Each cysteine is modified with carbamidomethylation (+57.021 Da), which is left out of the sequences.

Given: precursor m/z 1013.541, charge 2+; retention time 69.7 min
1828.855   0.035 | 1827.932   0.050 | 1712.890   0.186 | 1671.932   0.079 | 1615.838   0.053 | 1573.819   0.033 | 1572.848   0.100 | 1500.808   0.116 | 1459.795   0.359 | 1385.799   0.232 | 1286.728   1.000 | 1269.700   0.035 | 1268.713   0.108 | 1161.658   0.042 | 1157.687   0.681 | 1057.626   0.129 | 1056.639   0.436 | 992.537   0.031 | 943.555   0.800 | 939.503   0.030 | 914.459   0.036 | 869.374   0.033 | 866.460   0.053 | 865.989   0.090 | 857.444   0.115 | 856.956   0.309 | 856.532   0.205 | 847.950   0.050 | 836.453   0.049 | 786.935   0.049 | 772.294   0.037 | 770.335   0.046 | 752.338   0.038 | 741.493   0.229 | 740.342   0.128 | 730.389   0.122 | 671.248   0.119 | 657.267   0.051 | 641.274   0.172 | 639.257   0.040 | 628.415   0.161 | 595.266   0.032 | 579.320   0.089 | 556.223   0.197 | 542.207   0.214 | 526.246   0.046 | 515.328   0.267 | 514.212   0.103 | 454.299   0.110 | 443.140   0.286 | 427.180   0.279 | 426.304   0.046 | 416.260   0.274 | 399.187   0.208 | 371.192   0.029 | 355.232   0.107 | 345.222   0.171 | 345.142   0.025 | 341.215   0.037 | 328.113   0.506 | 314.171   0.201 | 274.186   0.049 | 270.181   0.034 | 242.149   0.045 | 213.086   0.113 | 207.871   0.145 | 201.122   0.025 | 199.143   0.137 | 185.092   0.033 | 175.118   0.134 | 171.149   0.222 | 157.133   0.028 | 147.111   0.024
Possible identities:
1) VVDPDDVETLSDLIVAAVR (99%)
Chemical formula: C88H148N22O32
Intensity explained: 75%
Bond coverage: 17 of 18
Source protein: Nucleoid-associated protein RAM_45720 (RAM_45720, A0A9R0UE45)
Residues: 64-82
Observed mass: 2025.067 Da
Fragment annotation:
y12	1286.728
y9	943.555
y11	1157.687
int DPD	328.113
y10	1056.639
y16²⁺	856.956
int DPDD	443.140
int VDPD	427.180
y4	416.260
y5	515.328
y13	1385.799
y7	741.493
a2	171.149
y8	856.532
b3	314.171
int PDDVE	556.223
y16	1712.890
b6	641.274
y3	345.222
y6	628.415
b2	199.143
y1	175.118
b7	740.342
y14	1500.808
int DP	213.086
y12-H2O	1268.713
int IVAA	355.232
y15	1615.838
int PDDVET	657.267
y17	1827.932
y16-H2O²⁺	847.950
y2	274.186
b5	526.246
int VAA	242.149
int VAAV	341.215
y17²⁺	914.459
y12-NH3	1269.700
b8	869.374
int DP-CO	185.092
int LS	201.122

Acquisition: Organism of origin: Amycolatopsis mediterranei S699. Sample details: material: cells. Peptides were produced with trypsin as the protease. Source instrument: Q Exactive.